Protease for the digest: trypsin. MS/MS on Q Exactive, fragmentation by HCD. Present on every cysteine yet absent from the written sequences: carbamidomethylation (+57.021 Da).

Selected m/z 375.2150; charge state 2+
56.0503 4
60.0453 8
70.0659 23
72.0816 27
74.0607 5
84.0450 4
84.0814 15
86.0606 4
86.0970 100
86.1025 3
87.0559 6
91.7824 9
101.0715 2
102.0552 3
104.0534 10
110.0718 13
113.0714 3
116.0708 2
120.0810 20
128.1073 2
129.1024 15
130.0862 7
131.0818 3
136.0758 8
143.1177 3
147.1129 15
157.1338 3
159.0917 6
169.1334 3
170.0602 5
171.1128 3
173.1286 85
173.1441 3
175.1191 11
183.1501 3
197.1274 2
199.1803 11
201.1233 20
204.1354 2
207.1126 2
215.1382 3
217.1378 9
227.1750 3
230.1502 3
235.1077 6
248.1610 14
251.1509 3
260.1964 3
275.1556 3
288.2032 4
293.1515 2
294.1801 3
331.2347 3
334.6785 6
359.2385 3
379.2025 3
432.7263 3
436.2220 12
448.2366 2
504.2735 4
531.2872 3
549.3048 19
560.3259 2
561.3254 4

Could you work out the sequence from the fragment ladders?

The neutral mass of the precursor (m/z 375.2150, 2+) is 748.415 Da.

Take water plus a proton (19.018) as the start and read the y series from the C-terminus:
y1 147.1129: +128.0951 = K
y2 248.1610: +101.0481 = T
y3 379.2025: +131.0415 = M
y4 436.2220: +57.0195 = G
y5 549.3048: +113.0828 = L/I
MH+ - last y ion: 200.12 = a gap that fits L/I + S, or T + V (order open)

Partial sequence: [gap 200.12]LGMTK. Leu and Ile weigh the same, so both are written L.

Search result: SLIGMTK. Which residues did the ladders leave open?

200.12 Da is SL, whose residues add up to 200.116.
The whole peptide comes to 748.415 Da, against 748.415 measured.

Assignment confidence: firm
Fragment ions: 147.11 (y1); 248.16 (y2); 379.20 (y3); 436.22 (y4); 549.30 (y5); 275.16 (y5 2+); 201.12 (b2); 129.10 (y1-H2O); 130.09 (y1-NH3); 230.15 (y2-H2O); 531.29 (y5-H2O); 60.05 (a1); 173.13 (a2); 143.12 (internal-IG-CO); 171.11 (internal-IG); 199.18 (internal-LI-CO); 227.18 (internal-LI); 74.06 (Imm-T); 84.08 (Imm-K-NH3); 86.10 (Imm-L/I); 104.05 (Imm-M)